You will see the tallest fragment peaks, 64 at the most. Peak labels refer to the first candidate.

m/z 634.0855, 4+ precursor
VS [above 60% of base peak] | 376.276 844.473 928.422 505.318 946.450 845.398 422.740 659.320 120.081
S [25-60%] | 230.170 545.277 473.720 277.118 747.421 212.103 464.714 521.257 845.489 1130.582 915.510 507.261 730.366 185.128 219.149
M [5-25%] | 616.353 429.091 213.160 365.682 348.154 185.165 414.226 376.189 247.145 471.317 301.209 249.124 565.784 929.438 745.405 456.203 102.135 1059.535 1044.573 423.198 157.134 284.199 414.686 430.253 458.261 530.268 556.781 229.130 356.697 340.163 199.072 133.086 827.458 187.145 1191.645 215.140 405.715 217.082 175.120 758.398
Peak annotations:
376.276,y1
505.318,y2
747.421,y4
844.473,y5
422.740,y5^2+
915.510,y6
458.261,y6^2+
301.209,b1
430.253,b2
545.277,b3
659.320,b4
730.366,b5
616.353,y3-NH3
827.458,y5-NH3
414.226,y5-NH3^2+
928.422,b7-H2O
157.134,int(LA-CO)
185.128,int(LA)
185.165,int(LV-CO)
187.145,int(TL-CO)
199.072,int(DT-H2O)
212.103,int(PN)
213.160,int(LV)
215.140,int(TL)
217.082,int(DT)
219.149,int(VF-CO)
247.145,int(VF)
249.124,int(FE-CO)
277.118,int(FE)
284.199,int(ALV)
340.163,int(PNQ)
348.154,int(FEA)
376.189,int(VFE)
120.081,imm(F)
230.170,cleaved tag
Ranked matches:
- [TMT6plex]-AEDNADTLALVFEAPNQEK[TMT6plex]: 99%
PTMs: a TMT 6/10/11-plex tag on the N-terminus and a TMT 6/10/11-plex tag on K19
Elemental formula: C105[13C]8H179N25[15N]2O38
Theoretical neutral mass: 2532.3113 Da
Precursor mass error: +0.6 ppm
Backbone bonds with an ion: 10 of 18
Organism: Rattus norvegicus
Measured neutral mass: 2532.313 Da
Order not fixed by the main ion series: D6-E13, N16-Q17

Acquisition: Material from Rattus norvegicus was analysed. Recorded for this sample: strain: INS-1E; material: cell lysate; medium: Krebs-Ringer bicarbonate HEPES buffer; multiplexed conditions: high glucose 16.7 mM and low glucose 2.5 mM at 5, 30 and 60 min. Cleaved with trypsin. Measured on LTQ Orbitrap Elite.